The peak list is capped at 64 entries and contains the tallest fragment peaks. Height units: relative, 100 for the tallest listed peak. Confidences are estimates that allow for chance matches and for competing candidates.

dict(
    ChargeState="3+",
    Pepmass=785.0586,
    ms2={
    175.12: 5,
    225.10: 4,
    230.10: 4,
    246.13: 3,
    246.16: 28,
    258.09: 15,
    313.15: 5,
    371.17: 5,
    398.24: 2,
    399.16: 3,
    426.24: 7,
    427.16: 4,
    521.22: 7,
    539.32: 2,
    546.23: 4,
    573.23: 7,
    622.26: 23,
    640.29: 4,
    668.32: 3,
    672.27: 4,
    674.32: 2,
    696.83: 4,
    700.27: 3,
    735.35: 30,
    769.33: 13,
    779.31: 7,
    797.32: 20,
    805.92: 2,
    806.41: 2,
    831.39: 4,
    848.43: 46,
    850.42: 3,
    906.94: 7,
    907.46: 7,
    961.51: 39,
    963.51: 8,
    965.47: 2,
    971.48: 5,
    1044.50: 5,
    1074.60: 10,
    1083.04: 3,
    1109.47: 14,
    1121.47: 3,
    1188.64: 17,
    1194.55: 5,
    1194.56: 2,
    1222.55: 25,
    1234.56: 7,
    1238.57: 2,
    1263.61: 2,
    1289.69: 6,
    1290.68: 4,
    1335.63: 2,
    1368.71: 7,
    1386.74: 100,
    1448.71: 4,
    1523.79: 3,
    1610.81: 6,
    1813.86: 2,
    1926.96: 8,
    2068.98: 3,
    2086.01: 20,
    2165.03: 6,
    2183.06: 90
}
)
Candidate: [+57.0215]-IPC[+57.0215]ISDSHPTNIILLTC[+57.0215]DAR
Assignment confidence: 0.80
Observed mass: 2352.154 Da
Annotation:
ion	m/z
y12	1386.74
y19	2183.06
y7	848.43
y8	961.51
y6	735.35
y2	246.16
y5	622.26
y18	2086.01
y10	1188.64
int. PC[+57.0215]	258.09
y9	1074.60
int. PC[+57.0215]ISD	573.23
y16^2	906.94
y4	521.22
y19-H2O	2165.03
y11	1289.69
int. PTN	313.15
y1	175.12
int. PC[+57.0215]I	371.17
int. PC[+57.0215]-CO	230.10
b11^2	640.29
int. SH	225.10
int. SDSH	427.16
b12^2	696.83
y18-NH3	2068.98
y13	1523.79
y19-H2O^2	1083.04
y14^2	805.92
int. PTNII	539.32

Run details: The analysed material came from Verticillium dahliae JR2. The study characterises the four velvet proteins of the plant-pathogenic fungus Verticillium dahliae (Vel1, Vel2, Vel3, Vos1) in development, secondary metabolism and tomato infection. For the proteomics part, GFP-tagged velvet proteins were affinity-purified from vegetative mycelium with GFP-Trap beads and compared with free GFP and wild-type controls to find interaction partners. Sample details: strain: JR2; material: mycelium; medium: potato dextrose medium; time: 72 h growth; extract: GFP-Trap affinity pull-down. The protein sample was treated with trypsin for digestion. Mass spectrometer used: Q Exactive HF. The peak lists were processed by MaxQuant, which moves fragments of known charge to their 1+ m/z.